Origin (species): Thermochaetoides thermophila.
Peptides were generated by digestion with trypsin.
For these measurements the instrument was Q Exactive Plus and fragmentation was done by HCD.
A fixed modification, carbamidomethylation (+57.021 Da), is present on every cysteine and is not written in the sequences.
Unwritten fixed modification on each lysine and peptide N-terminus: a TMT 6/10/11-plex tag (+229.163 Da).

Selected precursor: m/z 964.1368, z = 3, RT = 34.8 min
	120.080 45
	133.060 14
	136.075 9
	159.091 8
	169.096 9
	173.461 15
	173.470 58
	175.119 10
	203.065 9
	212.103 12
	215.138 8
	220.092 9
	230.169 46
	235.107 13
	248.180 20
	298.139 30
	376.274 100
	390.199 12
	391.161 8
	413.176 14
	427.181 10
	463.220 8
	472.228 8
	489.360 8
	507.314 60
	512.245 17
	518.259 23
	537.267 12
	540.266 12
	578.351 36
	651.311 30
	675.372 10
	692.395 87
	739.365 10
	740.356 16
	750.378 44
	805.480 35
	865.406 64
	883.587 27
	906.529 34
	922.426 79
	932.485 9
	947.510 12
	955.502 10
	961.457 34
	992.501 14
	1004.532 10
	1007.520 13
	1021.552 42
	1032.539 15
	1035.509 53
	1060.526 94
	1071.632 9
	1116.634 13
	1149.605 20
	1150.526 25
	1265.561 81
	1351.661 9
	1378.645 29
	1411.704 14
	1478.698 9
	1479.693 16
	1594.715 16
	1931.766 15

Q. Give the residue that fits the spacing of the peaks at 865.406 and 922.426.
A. That is a gap of 57.020, so it matches glycine (G) (residue mass 57.021).

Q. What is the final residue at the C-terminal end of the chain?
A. Lysine, written K.

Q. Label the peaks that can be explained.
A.
y1 376.27
y4 692.40
b9 1265.56
b6 922.43
b5 865.41
y2 507.31
b7 1035.51
tag ion 230.17
Imm-F 120.08
b4 750.38
y7 1021.55
y3 578.35
y5 805.48
y6 906.53
b3 651.31
b10 1378.65
b8 1150.53
y8 1149.61
b11 1479.69
b12 1594.72
y10 1411.70
a7 1007.52
b2 537.27
b1 390.20
y4-NH3 675.37
y7-NH3 1004.53
int(LT) 215.14
int(DFQ) 391.16

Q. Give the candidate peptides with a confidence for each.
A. CFNVDGIDDLTDFQDTLNAMK, very strong, 99%

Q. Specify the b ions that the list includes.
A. b1, b2, b3, b4, b5, b6, b7, b8, b9, b10, b11 and b12.

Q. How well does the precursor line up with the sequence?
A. The m/z calculates to 964.1383, so the error is -1.5 ppm.

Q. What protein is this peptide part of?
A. Myosin-1 (CTHT_0058670, G0SCX1, Chaetomium thermophilum), residues 267 to 287.

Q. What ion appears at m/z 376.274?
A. The ion y1 gives the peak at m/z 376.274; it corresponds to the last residue (K), charge 1+.